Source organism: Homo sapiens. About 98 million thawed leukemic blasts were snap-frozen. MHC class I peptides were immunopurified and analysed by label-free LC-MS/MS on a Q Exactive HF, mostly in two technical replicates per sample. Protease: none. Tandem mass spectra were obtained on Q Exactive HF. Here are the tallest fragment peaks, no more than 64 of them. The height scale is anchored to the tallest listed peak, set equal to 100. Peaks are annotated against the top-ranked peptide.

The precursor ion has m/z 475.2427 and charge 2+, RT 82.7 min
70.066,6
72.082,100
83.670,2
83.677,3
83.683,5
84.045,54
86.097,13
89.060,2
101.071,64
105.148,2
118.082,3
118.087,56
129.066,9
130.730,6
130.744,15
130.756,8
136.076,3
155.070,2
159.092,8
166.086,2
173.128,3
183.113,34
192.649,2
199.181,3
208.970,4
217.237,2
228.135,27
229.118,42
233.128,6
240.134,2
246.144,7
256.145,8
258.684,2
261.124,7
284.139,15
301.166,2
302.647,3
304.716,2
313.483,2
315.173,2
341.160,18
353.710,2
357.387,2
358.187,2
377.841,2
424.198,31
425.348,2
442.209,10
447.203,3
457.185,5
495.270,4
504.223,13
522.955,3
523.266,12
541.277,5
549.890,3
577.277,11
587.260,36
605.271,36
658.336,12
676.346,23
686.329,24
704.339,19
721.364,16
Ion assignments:
70.066: imm P
72.082: imm V
84.045: imm Q-NH3
101.071: imm Q
118.087: y1+
136.076: imm Y
159.092: imm W
228.135: y2-H2O+
229.118: y2-NH3+
233.128: a2+
246.144: y2+
256.145: int(PW-CO)
261.124: b2+
284.139: int(PW)
341.160: int(PWG)
442.209: int(PWGT)
447.203: b3+
504.223: b4+
541.277: int(PWGTV)
577.277: a5+
587.260: b5-H2O+
605.271: b5+
676.346: a6+
686.329: b6-H2O+
704.339: b6+
Sequence: YPWGTVQV
Estimated confidence: confident
Other contenders: none
Modifications: none; Theoretical neutral mass: 948.4705 Da; Mass error: +0.3 ppm; Matched intensity: 72%; Source protein: Septin-6 (SEPTIN6, Q14141); Neutral mass: 948.471 Da; Stretches of unproven order: Y1-P2